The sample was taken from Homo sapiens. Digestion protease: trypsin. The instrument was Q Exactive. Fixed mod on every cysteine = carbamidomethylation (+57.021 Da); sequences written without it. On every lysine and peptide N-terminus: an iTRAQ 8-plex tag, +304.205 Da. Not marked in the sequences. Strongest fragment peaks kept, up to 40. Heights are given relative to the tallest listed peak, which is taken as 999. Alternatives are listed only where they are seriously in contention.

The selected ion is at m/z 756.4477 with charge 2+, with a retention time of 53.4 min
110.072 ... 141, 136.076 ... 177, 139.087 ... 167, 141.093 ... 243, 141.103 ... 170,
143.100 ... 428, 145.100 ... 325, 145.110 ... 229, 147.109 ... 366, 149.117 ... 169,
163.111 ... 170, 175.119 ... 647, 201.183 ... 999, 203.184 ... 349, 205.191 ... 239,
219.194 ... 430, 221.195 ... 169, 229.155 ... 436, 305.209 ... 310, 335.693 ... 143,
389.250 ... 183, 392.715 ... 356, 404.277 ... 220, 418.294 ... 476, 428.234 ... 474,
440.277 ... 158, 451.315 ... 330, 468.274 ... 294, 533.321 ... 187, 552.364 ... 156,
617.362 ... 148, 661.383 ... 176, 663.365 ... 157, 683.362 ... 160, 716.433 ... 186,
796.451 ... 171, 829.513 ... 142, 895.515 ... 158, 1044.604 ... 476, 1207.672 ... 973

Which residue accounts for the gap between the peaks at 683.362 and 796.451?
Gap of 113.089 observed, consistent with residue mass 113.084 for leucine or isoleucine (L/I).

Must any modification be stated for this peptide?
No, none to report.

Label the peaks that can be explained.
immonium Y 136.076, y1 175.119, y3 389.250, a1 440.277, b1 468.274, y5 617.362, b3 683.362, y6 716.433, b4 796.451, y7 829.513, b5 895.515, y9 1044.604

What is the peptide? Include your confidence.
1. YSQLVVETIR (confidence 0.90)

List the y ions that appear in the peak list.
y1, y3, y5, y6, y7 and y9.

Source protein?
Histone H1.10 (H1-10, Q92522), residues 48 to 57.